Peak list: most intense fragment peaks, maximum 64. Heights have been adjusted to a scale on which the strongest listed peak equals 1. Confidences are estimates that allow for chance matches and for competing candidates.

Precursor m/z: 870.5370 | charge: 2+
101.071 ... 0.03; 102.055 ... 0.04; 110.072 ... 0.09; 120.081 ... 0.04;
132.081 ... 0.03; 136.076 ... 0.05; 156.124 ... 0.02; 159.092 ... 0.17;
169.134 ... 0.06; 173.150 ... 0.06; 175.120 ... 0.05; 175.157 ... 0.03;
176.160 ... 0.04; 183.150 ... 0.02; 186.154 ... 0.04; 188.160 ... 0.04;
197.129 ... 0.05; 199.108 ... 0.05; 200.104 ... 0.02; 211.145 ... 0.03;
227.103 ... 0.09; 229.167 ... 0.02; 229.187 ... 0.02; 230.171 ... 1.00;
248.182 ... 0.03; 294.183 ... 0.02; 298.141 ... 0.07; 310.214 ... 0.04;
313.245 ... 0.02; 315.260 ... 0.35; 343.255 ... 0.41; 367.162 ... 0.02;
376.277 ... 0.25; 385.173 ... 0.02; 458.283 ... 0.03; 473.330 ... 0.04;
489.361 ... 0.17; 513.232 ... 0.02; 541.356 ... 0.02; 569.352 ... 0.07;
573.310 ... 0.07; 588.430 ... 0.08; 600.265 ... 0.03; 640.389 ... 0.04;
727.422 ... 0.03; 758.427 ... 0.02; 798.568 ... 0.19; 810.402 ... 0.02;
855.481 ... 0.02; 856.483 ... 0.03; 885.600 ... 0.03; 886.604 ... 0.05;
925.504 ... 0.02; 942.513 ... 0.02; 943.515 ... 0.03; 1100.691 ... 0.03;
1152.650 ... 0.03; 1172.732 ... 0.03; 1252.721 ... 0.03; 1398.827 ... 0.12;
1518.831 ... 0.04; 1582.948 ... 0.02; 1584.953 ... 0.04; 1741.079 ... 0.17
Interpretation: (tmt)-LPEASQSPLVLK(tmt) (prob. 0.99)
Modified residues: a TMT 6/10/11-plex tag on the N-terminus and a TMT 6/10/11-plex tag on K12
Calculated monoisotopic mass: 1739.0599 Da
Bonds covered: 9 of 11
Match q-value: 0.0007
Protein: Metastasis-associated protein MTA1 (MTA1, Q13330)
Residues: 516-527
Measured neutral mass: 1739.059 Da
Peaks accounted for:
101.071 ... 0.03 "Q immonium"; 102.055 ... 0.04 "E immonium"; 110.072 ... 0.09 "unassigned"; 120.081 ... 0.04 "unassigned";
132.081 ... 0.03 "unassigned"; 136.076 ... 0.05 "unassigned"; 156.124 ... 0.02 "unassigned"; 159.092 ... 0.17 "unassigned";
169.134 ... 0.06 "unassigned"; 173.150 ... 0.06 "unassigned"; 175.120 ... 0.05 "unassigned"; 175.157 ... 0.03 "unassigned";
176.160 ... 0.04 "unassigned"; 183.150 ... 0.02 "unassigned"; 186.154 ... 0.04 "unassigned"; 188.160 ... 0.04 "unassigned";
197.129 ... 0.05 "unassigned"; 199.108 ... 0.05 "unassigned"; 200.104 ... 0.02 "unassigned"; 211.145 ... 0.03 "unassigned";
227.103 ... 0.09 "unassigned"; 229.167 ... 0.02 "unassigned"; 229.187 ... 0.02 "unassigned"; 230.171 ... 1.00 "intact tag";
248.182 ... 0.03 "unassigned"; 294.183 ... 0.02 "unassigned"; 298.141 ... 0.07 "PEA internal"; 310.214 ... 0.04 "PLV internal";
313.245 ... 0.02 "unassigned"; 315.260 ... 0.35 "a1"; 343.255 ... 0.41 "b1"; 367.162 ... 0.02 "unassigned";
376.277 ... 0.25 "y1"; 385.173 ... 0.02 "PEAS internal"; 458.283 ... 0.03 "unassigned"; 473.330 ... 0.04 "unassigned";
489.361 ... 0.17 "y2"; 513.232 ... 0.02 "PEASQ internal"; 541.356 ... 0.02 "a3"; 569.352 ... 0.07 "b3";
573.310 ... 0.07 "unassigned"; 588.430 ... 0.08 "y3"; 600.265 ... 0.03 "PEASQS internal"; 640.389 ... 0.04 "b4";
727.422 ... 0.03 "b5"; 758.427 ... 0.02 "unassigned"; 798.568 ... 0.19 "y5"; 810.402 ... 0.02 "unassigned";
855.481 ... 0.02 "b6"; 856.483 ... 0.03 "unassigned"; 885.600 ... 0.03 "y6"; 886.604 ... 0.05 "unassigned";
925.504 ... 0.02 "unassigned"; 942.513 ... 0.02 "b7"; 943.515 ... 0.03 "unassigned"; 1100.691 ... 0.03 "y8";
1152.650 ... 0.03 "b9"; 1172.732 ... 0.03 "unassigned"; 1252.721 ... 0.03 "unassigned"; 1398.827 ... 0.12 "unassigned";
1518.831 ... 0.04 "unassigned"; 1582.948 ... 0.02 "unassigned"; 1584.953 ... 0.04 "unassigned"; 1741.079 ... 0.17 "unassigned"

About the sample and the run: The sample was sourced from Homo sapiens. Human iPSC-derived alveolar epithelial type 2 cells (iAEC2s) engineered with a doxycycline-inducible oncogenic KRAS G12D cassette were used to model the earliest events of lung adenocarcinoma initiation. Dox-exposed and vehicle-exposed cells were compared by TMT-labelled deep proteomics and phosphoproteomics; all eight samples were pooled in one TMT set, so every run holds both conditions. Conditions of this sample: strain: iPSC line with NKX2-1 GFP and SFTPC tdTomato reporters; material: iPSC-derived alveolar epithelial type 2 cells; genotype: doxycycline-inducible KRAS G12D in AAVS1; extract: whole proteome; tmt mix: doxycycline vs vehicle. For digestion, trypsin was used. The experiment used Q Exactive HF-X as its mass spectrometer. The software merged each recognised isotope cluster into one peak at charge 1.